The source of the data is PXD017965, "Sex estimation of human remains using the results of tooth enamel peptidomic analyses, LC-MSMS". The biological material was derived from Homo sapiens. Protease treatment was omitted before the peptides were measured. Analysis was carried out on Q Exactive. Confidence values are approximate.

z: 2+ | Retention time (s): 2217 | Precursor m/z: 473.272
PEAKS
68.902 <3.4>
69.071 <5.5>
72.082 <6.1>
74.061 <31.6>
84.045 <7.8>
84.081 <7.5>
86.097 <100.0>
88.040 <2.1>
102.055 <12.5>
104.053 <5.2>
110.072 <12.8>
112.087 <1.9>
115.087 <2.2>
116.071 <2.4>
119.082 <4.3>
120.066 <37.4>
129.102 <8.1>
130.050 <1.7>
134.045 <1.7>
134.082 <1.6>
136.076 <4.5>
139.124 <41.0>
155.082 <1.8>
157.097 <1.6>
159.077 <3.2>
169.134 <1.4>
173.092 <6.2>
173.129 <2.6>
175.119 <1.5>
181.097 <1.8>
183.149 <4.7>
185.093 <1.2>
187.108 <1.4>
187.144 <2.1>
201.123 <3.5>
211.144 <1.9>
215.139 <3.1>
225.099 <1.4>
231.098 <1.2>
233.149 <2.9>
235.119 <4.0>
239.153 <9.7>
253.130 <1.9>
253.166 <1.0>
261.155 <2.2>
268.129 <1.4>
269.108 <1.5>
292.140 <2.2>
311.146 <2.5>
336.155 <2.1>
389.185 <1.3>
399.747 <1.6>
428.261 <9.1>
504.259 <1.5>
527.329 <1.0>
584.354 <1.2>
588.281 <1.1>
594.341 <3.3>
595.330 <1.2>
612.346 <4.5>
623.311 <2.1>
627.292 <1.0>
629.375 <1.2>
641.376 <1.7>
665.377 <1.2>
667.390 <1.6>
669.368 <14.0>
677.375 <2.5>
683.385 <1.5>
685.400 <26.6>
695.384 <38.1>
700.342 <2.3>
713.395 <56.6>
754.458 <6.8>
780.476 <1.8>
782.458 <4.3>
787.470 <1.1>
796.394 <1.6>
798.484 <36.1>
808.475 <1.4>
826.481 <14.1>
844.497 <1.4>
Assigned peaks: 120.066 is y1, 233.149 is y2, 787.470 is y7, 844.497 is y8, 159.077 is b2, 428.261 is b4, 612.346 is b6, 713.395 is b7, 826.481 is b8, 102.055 is y1-H2O, 215.139 is y2-H2O, 594.341 is b6-H2O, 595.330 is b6-NH3, 695.384 is b7-H2O, 808.475 is b8-H2O, 74.061 is a1, 584.354 is a6, 685.400 is a7, 798.484 is a8, 157.097 is int(PS-CO), 185.093 is int(PS), 86.097 is L/I immonium, 112.087 is R-NH3 immonium
What it could be:
1. TGIRPSTIT (confidence 99%)
Mods: none | Formula: C40H72N12O14 | Theoretical neutral mass: 944.5291 Da | Share of listed intensity explained: 63% | Bond coverage: 6 of 8 | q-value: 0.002 | From protein: Matrix metalloproteinase-20 (MMP20, O60882) | Position in protein: 329-337